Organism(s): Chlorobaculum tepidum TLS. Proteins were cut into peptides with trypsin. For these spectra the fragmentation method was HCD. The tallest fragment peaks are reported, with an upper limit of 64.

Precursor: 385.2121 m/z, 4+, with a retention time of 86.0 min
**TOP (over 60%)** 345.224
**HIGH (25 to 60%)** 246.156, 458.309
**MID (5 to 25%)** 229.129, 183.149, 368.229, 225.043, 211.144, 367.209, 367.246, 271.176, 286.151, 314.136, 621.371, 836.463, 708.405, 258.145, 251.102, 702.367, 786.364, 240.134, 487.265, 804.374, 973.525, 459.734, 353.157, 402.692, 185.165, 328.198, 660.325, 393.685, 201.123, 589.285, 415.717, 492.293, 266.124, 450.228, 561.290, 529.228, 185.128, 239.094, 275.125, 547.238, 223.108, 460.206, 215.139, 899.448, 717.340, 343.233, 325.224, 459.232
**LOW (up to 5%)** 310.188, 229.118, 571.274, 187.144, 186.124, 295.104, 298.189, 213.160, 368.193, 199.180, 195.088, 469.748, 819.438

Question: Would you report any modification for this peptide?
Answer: None to report.

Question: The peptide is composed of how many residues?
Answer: Length: 14 residues.

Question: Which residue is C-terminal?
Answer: R = arginine.

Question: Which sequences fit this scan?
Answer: LGSIGHHQSYIVAR [confident]

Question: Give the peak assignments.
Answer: 246.156 -> y(2) +AR; 345.224 -> y(3) +V; 458.309 -> y(4) +I; 621.371 -> y(5) +Y; 708.405 -> y(6) +S; 836.463 -> y(7) +Q; 973.525 -> y(8) +H; 487.265 -> y(8) 2+; 258.145 -> b(3) +LGS; 702.367 -> b(7); 415.717 -> b(8) 2+ +Q; 459.232 -> b(9) 2+ +S; 229.129 -> y(2)-NH3; 328.198 -> y(3)-NH3; 819.438 -> y(7)-NH3; 240.134 -> b(3)-H2O; 899.448 -> b(9)-H2O; 450.228 -> b(9)-H2O 2+; 185.165 -> internal IV-CO; 195.088 -> internal GH; 201.123 -> internal SI; 213.160 -> internal IV; 223.108 -> internal SY-CO; 251.102 -> internal SY; 266.124 -> internal HQ; 275.125 -> internal HH; 353.157 -> internal HQS; 460.206 -> internal GHHQ

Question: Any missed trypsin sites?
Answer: None.

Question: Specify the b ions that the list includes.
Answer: b3, b7, b8 and b9.

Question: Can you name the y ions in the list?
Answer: y2, y3, y4, y5, y6, y7 and y8.